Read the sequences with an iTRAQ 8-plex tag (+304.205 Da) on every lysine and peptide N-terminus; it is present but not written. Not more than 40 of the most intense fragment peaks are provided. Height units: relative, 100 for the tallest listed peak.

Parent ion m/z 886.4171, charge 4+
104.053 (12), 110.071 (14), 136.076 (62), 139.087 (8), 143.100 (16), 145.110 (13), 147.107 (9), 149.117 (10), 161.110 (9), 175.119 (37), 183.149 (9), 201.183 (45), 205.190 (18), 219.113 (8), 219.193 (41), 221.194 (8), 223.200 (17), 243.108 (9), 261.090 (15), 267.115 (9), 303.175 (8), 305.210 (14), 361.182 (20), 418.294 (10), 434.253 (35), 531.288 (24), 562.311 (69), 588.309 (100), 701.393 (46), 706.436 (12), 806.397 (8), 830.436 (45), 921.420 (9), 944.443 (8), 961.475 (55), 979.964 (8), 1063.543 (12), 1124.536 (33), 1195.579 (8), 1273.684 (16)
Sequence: EQPM(+15.99)DEEM(+15.99)KEAFQNAYMELGGLGER
How sure: 99%
Molecular formula: C136[13C]14H236N38[15N]2O52S3; Monoisotopic mass: 3541.6625 Da; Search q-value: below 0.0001; Source protein: Sodium/potassium-transporting ATPase subunit alpha (A0A3Q1G984); Protein positions: 514-538
Labelled peaks: M immonium 104.05, Y immonium 136.08, y1 175.12, int(AF) 219.11, int(QN) 243.11, int(ME) 261.09, whole tag 305.21, y3 361.18, b1 434.25, y5 531.29, b2 562.31, y6 588.31, y7 701.39, b4 806.40, y8 830.44, b5 921.42, b10 2+ 944.44, y9 961.48, b11 2+ 979.96, y10 1124.54, y11 1195.58

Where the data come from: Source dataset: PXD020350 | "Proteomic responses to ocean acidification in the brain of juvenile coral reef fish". The analysed material came from Acanthochromis polyacanthus. Sample details: material: whole brain; time: juvenile, 5 weeks old; extract: protein, tryptic peptides, SCX fractionated; mixed channels: control and elevated CO2 (short-term, long-term, inter-generational) for sensitive and tolerant parental phenotypes. Enzyme: trypsin. The data come from Q Exactive HF.